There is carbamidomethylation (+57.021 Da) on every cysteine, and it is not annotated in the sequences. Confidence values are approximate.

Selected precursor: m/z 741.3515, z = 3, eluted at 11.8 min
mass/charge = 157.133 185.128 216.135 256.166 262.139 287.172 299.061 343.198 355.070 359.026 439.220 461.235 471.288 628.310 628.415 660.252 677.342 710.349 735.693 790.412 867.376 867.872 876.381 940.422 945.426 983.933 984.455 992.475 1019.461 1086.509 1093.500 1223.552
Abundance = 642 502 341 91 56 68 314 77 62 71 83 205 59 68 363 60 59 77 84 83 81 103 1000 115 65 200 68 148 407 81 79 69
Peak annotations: y2 +DK (262.139), y4 +AQ (461.235), y7 +SNK (790.412), y8++ +S (439.220), y9 +D (992.475), y10 +T (1093.500), y16++ (876.381), y17++ +K (940.422), y18++ +S (983.933), y19++ +A (1019.461), b2 +AI (185.128), b3 +A (256.166), b4 +S (343.198), b5 +K (471.288), y16-H2O++ (867.376), y16-NH3++ (867.872), a2 (157.133), int(SK) (216.135), int(ASK) (287.172)
Suggested sequence: AIASKPETSEDTDSSNKAQDK (high)
Mods: none; Chemical formula: C89H148N26O40; Calculated monoisotopic mass: 2221.0346 Da; Precursor error: -0.9 ppm; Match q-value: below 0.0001; Source protein: Uncharacterized protein (100121915, A0A7M7G636); Location: 182-202; Protein's organism: Nasonia vitripennis

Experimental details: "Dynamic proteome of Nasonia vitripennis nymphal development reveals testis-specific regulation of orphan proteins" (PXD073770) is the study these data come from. The sample derives from Nasonia vitripennis. Proteolytic enzyme: trypsin. Measurements were performed with Q Exactive HF as the instrument.